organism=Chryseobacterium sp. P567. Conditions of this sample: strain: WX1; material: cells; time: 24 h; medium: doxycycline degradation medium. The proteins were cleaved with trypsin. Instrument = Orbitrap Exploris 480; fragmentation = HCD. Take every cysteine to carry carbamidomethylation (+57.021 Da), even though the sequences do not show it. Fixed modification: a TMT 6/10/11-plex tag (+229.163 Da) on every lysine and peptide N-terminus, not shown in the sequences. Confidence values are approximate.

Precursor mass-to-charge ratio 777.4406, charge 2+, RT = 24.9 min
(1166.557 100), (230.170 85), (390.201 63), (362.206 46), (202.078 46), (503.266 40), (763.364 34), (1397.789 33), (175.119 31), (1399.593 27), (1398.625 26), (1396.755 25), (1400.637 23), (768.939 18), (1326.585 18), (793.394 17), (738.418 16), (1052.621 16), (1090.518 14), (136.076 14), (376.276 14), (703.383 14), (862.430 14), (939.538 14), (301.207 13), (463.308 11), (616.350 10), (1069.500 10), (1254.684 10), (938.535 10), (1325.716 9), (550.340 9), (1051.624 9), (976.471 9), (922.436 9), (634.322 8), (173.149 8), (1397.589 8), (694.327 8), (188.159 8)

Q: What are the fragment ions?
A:
230.170  whole tag
301.207  b1
376.276  y1
463.308  y2
503.266  b3
550.340  y3
616.350  b4
703.383  b5
738.418  y5
938.535  y7
1051.624  y8

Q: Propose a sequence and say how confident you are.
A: ASDLSLSTSSK
Probability correct: 0.99

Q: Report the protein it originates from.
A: non-specific protein-tyrosine kinase (EU348_12755, A0A411DNQ4, Chryseobacterium indologenes), residues 65 to 75.